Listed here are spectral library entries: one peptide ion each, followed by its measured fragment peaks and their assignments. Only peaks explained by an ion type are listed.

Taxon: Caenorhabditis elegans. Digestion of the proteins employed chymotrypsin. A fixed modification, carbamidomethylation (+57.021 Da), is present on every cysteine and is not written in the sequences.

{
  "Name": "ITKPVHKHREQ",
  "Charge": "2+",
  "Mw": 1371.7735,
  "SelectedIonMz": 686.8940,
  "mz": [187.144,212.140,215.140,230.150,266.162,334.188,417.720,432.220,569.279,579.830,621.840,630.355,676.416,697.375,834.435,933.502,1013.529,1030.556,1158.654],
  "intensity": [27,31,35,129,49,67,111,45,260,161,37,63,40,205,168,101,82,999,37],
  "ion": ["a2","int(TK-H2O)","b2","int(TK)","int(HK)","int(PVH)","y6(2+)","y3","y4","y9(2+)","y10-NH3(2+)","y10(2+)","b6","y5","y6","y7","y8-NH3","y8","y9"]
}
Match confidence: very high

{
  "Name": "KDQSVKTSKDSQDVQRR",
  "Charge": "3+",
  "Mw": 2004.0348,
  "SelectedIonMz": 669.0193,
  "mz": [175.119,226.119,244.093,244.129,313.114,331.125,354.177,372.188,502.249,530.294,540.279,541.320,558.289,558.347,656.347,663.016,673.376,686.383,870.455,888.466,986.468,1099.576,1117.583,1201.595,1218.619,1302.642,1319.668,1447.698,1447.764,1529.812,1546.830,1615.853,1633.864,1744.902,1761.921,1830.932,1858.938,1876.948],
  "intensity": [195,134,93,122,67,62,74,55,39,53,46,35,74,420,46,178,34,44,48,980,73,42,120,53,131,40,456,46,634,41,366,81,797,770,616,75,97,999],
  "ion": ["y1","b2-H2O","int(DQ)","b2","int(DQS-H2O)","int(DQS)","b3-H2O","b3","y8(2+)","a5","b5-H2O","y4-NH3","b5","y4","y5-NH3","parent-H2O(3+)","y5","b6","y7-H2O","y7","y8-NH3","b10-H2O","b10","y10-NH3","y10","y11-NH3","y11","b13","y12","y13-NH3","y13","y14-H2O","y14","y15-NH3","y15","b16","y16-H2O","y16"]
}
Match confidence: very high

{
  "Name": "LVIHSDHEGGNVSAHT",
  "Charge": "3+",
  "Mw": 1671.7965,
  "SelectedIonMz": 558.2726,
  "mz": [185.165,213.160,223.156,251.151,257.125,310.152,322.115,328.162,340.126,397.184,415.195,469.169,477.186,665.363,724.339,742.349,774.427,802.422,853.380,871.391,1008.451,1131.550,1159.552,1192.501,1210.510,1327.642,1329.561,1347.570,1442.645,1460.656],
  "intensity": [999,542,88,271,504,92,78,110,237,82,188,79,123,102,153,282,246,153,81,112,136,72,292,143,278,128,304,338,132,157],
  "ion": ["a2","b2","int(IH-CO)","int(IH)","y2","y3-H2O","int(HSD-H2O)","y3","int(HSD)","y4-H2O","y4","int(SDHE)","int(HSDH)","b6","y8-H2O","y8","a7","b7","y9-H2O","y9","y10","a11","b11","y12-H2O","y12","b13-H2O","y13-H2O","y13","y14-H2O","y14"]
}
Match confidence: very high

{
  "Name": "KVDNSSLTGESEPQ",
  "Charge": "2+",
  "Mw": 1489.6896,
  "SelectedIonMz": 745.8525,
  "mz": [130.050,147.076,187.072,199.071,200.176,217.082,227.103,244.129,288.119,343.198,440.215,457.242,544.272,614.280,631.308,726.380,827.427,845.438,902.461,1031.504,1100.521,1118.534,1219.583,1229.569,1247.579],
  "intensity": [38,233,10,14,10,13,73,999,11,14,16,14,13,13,13,11,13,32,19,32,15,14,15,27,45],
  "ion": ["y1-NH3","y1","int(GE)","int(ES-H2O)","a2","int(ES)","y2-NH3","y2","int(TGE)","b3","b4-NH3","b4","b5","b6-NH3","b6","b7-H2O","b8-H2O","b8","b9","b10","b11-H2O","b11","a12","b12-H2O","b12"]
}
Match confidence: very high

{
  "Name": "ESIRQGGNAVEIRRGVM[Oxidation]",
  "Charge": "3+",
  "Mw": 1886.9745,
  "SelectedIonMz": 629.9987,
  "mz": [166.053,199.071,217.082,486.268,617.321,683.433,710.361,728.371,747.431,824.404,842.416,859.448,885.456,895.440,913.451,958.515,984.523,1012.520,1113.566,1141.562,1210.671,1256.663,1274.666,1338.729,1384.718,1402.727,1541.801,1595.877,1606.850,1623.874,1694.947,1705.914,1722.943,1758.946],
  "intensity": [58,41,38,60,32,152,36,48,140,88,198,191,125,113,324,38,39,54,60,181,118,36,108,153,46,103,88,53,48,66,999,57,145,88],
  "ion": ["y1","b2-H2O","b2","b4","y5-NH3","y6-CH4SO","b7-H2O","b7","y6","b8-H2O","b8","y7-NH3","a9","b9-H2O","b9","y8-NH3","a10","b10","a11","b11","y12-CH4SO","y12-H2O","y12","y13-CH4SO","y13-H2O","y13","y14-NH3","a15","b15-NH3","b15","a16","b16-NH3","b16","y16"]
}
Match confidence: very high

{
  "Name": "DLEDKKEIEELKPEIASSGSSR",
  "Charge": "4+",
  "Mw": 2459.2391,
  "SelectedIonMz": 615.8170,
  "mz": [175.119,199.108,201.124,215.139,227.103,229.119,243.134,259.093,340.187,358.161,372.178,406.205,411.225,475.227,493.237,562.260,580.270,633.296,651.307,729.379,764.391,858.422,893.434,943.512,971.504,972.479,990.485,1100.549,1118.581,1229.589,1314.682,1342.679,1470.769,1679.828,1696.868,1731.881,1781.956,1809.952,1859.971,2214.128,2232.141],
  "intensity": [44,73,979,65,266,199,74,65,107,44,66,360,48,67,477,88,901,65,727,43,270,117,111,74,60,94,999,41,107,98,66,156,71,57,115,52,128,49,66,58,59],
  "ion": ["y1","int(PE-CO)","a2","int(LE-CO)","int(PE)","b2","int(LE)","int(EE)","int(PEI)","b3","int(EIE)","y4","y12(3+)","y5-H2O","y5","y6-H2O","y6","y7-H2O","y7","b6","y8","b7","y9","a8","b8","y10-H2O","y10","b9","y11","b10","a11","b11","b12","b14-NH3","b14","y16","a15","b15","y17","y20-H2O","y20"]
}
Match confidence: very high